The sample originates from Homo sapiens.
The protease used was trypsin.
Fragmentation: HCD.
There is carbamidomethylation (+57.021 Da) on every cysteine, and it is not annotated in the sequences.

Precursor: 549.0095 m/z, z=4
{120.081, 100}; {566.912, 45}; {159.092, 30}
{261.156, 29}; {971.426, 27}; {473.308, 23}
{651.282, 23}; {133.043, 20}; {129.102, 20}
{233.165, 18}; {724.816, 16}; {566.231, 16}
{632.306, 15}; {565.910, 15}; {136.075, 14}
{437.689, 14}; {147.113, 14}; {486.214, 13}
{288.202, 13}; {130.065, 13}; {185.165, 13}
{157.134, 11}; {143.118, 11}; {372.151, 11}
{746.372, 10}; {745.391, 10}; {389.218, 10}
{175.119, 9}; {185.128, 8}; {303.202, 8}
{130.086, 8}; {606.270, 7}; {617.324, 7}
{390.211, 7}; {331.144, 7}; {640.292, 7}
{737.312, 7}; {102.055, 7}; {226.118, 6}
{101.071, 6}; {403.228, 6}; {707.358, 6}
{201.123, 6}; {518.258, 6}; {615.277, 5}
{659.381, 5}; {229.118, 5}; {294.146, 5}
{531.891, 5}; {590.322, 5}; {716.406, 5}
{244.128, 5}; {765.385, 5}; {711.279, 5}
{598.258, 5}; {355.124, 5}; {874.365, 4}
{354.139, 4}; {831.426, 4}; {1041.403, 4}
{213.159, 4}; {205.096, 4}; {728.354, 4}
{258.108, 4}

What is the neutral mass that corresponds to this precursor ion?
2192.009 Da, where the mass equals 4 times (m/z − 1.00728).

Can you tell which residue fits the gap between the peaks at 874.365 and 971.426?
Here the gap is 97.061, a match for proline (P) with its residue mass of 97.053.

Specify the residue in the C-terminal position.
Lysine, K.

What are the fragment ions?
147.113	y1 +K
606.270	y5
737.312	y6 +M
874.365	y7 +H
437.689	y7++
971.426	y8 +P
486.214	y8++
566.231	y9++ +C
651.282	y11++ +GI
724.816	y12++ +F
261.156	b2 +FI
389.218	b3 +Q
518.258	b4 +E
632.306	b5 +N
745.391	b6 +I
129.102	y1-H2O
130.086	y1-NH3
244.128	y2-NH3
615.277	b5-NH3
728.354	b6-NH3
233.165	a2
205.096	internal FG
258.108	internal QE
331.144	internal GIC
354.139	internal QEN-H2O
372.151	internal QEN
711.279	internal PHMTED
101.071	Q immonium
102.055	E immonium
120.081	F immonium
133.043	C(cam) immonium

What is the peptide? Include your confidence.
#1 FIQENIFGICPHMTEDNK: secure

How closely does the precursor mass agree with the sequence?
+2.7 ppm, based on a calculated m/z of 549.0080.

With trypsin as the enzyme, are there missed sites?
No.